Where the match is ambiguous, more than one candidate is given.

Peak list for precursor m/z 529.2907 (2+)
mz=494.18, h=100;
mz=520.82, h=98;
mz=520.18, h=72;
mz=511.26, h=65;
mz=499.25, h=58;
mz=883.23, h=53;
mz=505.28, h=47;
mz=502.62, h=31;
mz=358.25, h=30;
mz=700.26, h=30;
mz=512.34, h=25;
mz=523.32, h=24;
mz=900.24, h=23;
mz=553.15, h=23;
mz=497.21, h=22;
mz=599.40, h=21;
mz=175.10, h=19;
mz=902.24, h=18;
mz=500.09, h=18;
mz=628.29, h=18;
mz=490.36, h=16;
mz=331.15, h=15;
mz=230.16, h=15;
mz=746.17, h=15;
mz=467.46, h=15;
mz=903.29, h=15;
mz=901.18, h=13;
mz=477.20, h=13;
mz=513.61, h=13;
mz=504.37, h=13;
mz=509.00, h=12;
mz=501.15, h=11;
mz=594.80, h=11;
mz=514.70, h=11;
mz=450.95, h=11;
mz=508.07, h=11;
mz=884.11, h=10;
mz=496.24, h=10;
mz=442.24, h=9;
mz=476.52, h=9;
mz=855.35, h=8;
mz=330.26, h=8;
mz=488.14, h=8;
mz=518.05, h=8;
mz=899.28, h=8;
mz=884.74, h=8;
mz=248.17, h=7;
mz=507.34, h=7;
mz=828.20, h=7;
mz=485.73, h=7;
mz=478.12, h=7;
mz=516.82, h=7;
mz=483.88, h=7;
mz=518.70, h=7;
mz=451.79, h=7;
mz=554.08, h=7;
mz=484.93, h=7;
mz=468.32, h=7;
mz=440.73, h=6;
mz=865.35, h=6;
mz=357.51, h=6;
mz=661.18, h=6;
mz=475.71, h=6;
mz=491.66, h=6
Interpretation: (tmt)-QFPGSHR
Confidence: 75%
Measured neutral mass: 1056.567 Da
Annotated peaks:
- parent-18^2+, 520.18
- b6, 883.23
- b2, 505.28
- b1, 358.25
- y6, 700.26
- y5, 553.15
- y1, 175.10
- b5, 746.17
- a2, 477.20
- b6 M+1, 884.11
- a1, 330.26
- b2-17, 488.14
- y5 M+1, 554.08
- b6-18, 865.35

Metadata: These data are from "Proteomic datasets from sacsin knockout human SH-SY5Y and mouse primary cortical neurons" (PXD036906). The sample was obtained from Mus musculus. Digestion of the proteins employed trypsin. Fragmentation was carried out by CID. Expect fragment mass errors of up to 0.5 m/z.